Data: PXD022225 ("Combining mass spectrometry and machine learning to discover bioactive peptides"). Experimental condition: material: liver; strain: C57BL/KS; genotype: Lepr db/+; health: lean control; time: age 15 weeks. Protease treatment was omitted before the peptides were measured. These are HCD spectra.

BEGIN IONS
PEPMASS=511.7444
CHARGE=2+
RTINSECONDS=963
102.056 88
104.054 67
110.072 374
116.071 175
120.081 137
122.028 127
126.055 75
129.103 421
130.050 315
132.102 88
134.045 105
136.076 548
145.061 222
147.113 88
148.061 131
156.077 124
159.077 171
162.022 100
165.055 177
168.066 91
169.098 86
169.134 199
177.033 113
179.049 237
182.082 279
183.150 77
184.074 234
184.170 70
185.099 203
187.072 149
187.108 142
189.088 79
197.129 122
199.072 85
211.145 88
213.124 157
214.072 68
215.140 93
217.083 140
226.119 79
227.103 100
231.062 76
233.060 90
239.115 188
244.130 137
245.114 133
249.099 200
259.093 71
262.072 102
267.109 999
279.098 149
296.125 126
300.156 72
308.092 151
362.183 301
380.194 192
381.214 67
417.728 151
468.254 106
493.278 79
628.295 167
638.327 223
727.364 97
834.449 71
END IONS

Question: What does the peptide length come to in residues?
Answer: 9 residues in total.

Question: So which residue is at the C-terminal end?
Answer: It is tyrosine (Y).

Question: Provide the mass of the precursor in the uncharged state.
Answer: 1021.474 Da, obtained as 2 × (m/z − 1.00728).

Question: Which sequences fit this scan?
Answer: KDPETGVNY, probability 99%

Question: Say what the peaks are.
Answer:
136.08,imm(Y)
182.08,y(1)+
628.30,b(6)+
279.10,y(2)-NH3+
244.13,b(2)+
296.13,y(2)+
227.10,b(2)-NH3+
727.36,b(7)+
102.06,imm(E)
226.12,b(2)-H2O+

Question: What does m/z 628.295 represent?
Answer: That's b(6)+ at m/z 628.295, in other words the first 6 residues (KDPETG), charge 1+.

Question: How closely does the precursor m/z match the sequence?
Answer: Taking 511.7431 as the calculated m/z, the error equals +2.5 ppm.